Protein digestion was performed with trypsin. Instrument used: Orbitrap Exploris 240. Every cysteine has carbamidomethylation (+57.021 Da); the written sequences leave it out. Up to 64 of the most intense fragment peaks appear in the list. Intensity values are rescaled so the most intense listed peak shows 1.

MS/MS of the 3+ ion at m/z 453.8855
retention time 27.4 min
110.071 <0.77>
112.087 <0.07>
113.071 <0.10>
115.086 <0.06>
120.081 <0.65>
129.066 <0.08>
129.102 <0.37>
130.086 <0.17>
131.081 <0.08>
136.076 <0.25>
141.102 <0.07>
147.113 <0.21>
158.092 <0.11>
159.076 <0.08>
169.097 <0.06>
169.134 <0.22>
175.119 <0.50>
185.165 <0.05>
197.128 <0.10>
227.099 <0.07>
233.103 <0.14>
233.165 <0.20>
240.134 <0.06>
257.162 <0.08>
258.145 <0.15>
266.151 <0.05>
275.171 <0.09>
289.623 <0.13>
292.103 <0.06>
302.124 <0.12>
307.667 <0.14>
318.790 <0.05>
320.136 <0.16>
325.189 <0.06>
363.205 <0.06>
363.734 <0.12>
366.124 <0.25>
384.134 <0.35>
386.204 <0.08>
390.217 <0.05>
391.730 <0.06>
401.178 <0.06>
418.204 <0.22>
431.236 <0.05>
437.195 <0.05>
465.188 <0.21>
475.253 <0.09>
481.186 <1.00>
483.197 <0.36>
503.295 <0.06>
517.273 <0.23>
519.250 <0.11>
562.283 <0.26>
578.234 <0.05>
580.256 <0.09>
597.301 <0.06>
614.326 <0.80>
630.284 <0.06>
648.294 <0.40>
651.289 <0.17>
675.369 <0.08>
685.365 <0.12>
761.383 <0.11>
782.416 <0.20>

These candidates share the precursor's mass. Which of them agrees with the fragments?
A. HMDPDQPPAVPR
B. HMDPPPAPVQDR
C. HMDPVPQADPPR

B
Matched b and y fragment ions: 3 for A, 11 for B and 4 for C.

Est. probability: 99%
Peaks accounted for: immonium H = 110.071, immonium R-NH3 = 112.087, internal PA-CO = 141.102, y1-NH3 = 158.092, internal PA = 169.097, internal PV-CO = 169.134, y1 = 175.119, internal PV = 197.128, internal PPA = 266.151, b5^2 = 289.623, y5^2 = 307.667, internal PVQ = 325.189, internal PPPA = 363.205, b3-H2O = 366.124, b3 = 384.134, y3-NH3 = 401.178, y3 = 418.204, y8-H2O^2 = 431.236, b4 = 481.186, y4 = 517.273, b5 = 578.234, y5-NH3 = 597.301, y5 = 614.326, y6 = 685.365, y7 = 782.416